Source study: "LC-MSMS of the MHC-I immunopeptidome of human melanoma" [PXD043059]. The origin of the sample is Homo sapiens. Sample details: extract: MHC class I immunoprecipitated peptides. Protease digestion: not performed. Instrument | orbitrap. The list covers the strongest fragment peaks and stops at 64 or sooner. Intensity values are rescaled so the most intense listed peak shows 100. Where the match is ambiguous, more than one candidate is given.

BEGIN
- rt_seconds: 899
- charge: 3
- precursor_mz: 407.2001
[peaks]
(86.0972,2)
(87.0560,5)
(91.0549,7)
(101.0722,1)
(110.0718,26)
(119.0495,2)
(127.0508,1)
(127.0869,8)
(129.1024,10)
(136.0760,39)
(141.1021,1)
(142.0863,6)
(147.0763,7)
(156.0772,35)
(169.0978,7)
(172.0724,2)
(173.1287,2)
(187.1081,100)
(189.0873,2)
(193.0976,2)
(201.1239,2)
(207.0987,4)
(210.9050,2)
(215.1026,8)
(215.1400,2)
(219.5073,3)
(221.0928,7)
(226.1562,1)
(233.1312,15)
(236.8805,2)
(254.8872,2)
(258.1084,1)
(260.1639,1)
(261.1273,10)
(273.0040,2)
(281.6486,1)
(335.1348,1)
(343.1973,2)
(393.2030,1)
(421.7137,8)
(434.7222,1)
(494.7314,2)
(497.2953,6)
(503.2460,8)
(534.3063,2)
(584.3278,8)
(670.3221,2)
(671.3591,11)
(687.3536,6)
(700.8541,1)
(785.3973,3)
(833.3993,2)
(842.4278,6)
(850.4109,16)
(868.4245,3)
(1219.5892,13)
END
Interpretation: DVYGNSSGRKH
Certainty: secure
Mods: none
Bond coverage: 7 of 10
Peak annotations:
mz,ion
187.1081,a2+
136.0760,Imm-Y
156.0772,y1+
110.0718,Imm-H
1219.5892,prec+
671.3591,y6+
584.3278,y5+
215.1026,b2+
421.7137,y8++
503.2460,y9++
221.0928,YG internal
842.4278,y8+
497.2953,y4+
87.0560,Imm-N
785.3973,y7+
494.7314,y9-NH3++
172.0724,GN internal
193.0976,YG-CO internal
393.2030,y7++
335.1348,YGN internal